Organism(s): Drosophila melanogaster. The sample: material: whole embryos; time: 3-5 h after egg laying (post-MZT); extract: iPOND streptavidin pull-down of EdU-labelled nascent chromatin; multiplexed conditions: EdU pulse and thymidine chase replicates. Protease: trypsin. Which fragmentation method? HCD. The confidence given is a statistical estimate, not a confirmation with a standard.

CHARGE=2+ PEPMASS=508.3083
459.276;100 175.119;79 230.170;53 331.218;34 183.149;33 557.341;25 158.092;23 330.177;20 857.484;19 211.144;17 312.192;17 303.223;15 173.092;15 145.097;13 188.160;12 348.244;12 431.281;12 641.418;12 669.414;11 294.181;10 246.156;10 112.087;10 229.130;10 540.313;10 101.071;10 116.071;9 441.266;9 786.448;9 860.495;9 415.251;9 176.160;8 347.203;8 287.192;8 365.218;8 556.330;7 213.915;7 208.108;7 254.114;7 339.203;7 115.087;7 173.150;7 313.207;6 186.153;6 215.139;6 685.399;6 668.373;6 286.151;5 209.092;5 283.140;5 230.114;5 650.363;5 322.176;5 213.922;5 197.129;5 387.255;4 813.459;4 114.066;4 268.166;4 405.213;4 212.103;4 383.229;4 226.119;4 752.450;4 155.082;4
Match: (+229.16)-TQPITAR
Chance of being right: 99%
Competing matches: none in contention
Mods: a TMT 6/10/11-plex tag on the N-terminus
Formula: C41[13C]4H79N12[15N]O13
Theoretical neutral mass: 1014.6025 Da
Mass error: -0.4 ppm
Share of listed intensity explained: 74%
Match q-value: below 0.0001
Protein match: DNA replication licensing factor Mcm3 (Mcm3, Q9XYU1)
Location: 604-610
Explained peaks: {"Imm-Q": 101.071, "Imm-R-NH3": 112.087, "TA-CO internal": 145.097, "TA-H2O internal": 155.082, "y1-NH3": 158.092, "TA internal": 173.092, "y1": 175.119, "PI-CO internal": 183.149, "IT-H2O internal": 197.129, "PI internal": 211.144, "IT internal": 215.139, "QP internal": 226.119, "y2-NH3": 229.130, "tag ion": 230.170, "y2": 246.156, "PIT-H2O internal": 294.181, "a1": 303.223, "PIT internal": 312.192, "y3-NH3": 330.177, "b1": 331.218, "QPI internal": 339.203, "y3": 347.203, "PITA internal": 383.229, "a2": 431.281, "b2-H2O": 441.266, "b2": 459.276, "y5-NH3": 540.313, "b3": 556.330, "y5": 557.341, "a4": 641.418, "y6-NH3": 668.373, "b4": 669.414, "y6": 685.399, "b5-H2O": 752.450}